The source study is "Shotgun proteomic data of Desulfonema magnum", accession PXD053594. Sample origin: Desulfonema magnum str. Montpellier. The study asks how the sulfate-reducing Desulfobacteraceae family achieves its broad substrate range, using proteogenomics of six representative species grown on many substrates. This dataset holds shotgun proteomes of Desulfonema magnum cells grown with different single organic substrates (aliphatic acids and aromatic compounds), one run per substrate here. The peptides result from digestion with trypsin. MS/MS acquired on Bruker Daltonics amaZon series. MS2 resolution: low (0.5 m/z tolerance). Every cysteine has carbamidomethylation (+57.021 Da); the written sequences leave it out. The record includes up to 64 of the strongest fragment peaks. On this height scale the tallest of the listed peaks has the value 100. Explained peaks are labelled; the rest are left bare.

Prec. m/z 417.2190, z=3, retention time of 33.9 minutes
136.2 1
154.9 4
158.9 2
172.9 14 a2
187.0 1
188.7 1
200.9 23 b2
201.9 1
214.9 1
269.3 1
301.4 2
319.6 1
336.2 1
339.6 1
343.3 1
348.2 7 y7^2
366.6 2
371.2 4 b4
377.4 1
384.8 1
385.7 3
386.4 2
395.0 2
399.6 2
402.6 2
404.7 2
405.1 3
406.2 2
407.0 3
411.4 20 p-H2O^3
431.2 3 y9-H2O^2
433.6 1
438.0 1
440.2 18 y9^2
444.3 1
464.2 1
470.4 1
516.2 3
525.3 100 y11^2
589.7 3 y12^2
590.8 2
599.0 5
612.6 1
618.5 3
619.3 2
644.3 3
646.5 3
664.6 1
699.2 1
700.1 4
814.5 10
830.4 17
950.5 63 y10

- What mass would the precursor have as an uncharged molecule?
  Multiplying (m/z − 1.00728) by 3 gives a neutral mass of 1248.635 Da.

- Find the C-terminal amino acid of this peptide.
  Lysine, K.

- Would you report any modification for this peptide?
  The answer is no.

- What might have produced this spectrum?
    AEVAAIGPAGEHK - 0.99

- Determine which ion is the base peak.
  What appears at m/z 525.3 is y11^2, namely the last 11 residues (VAAIGPAGEHK), charge 2+.

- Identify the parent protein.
  Tungsten-containing aldehyde:ferredoxin oxidoreductase (bamB, A0A975BT57), residues 159 to 171.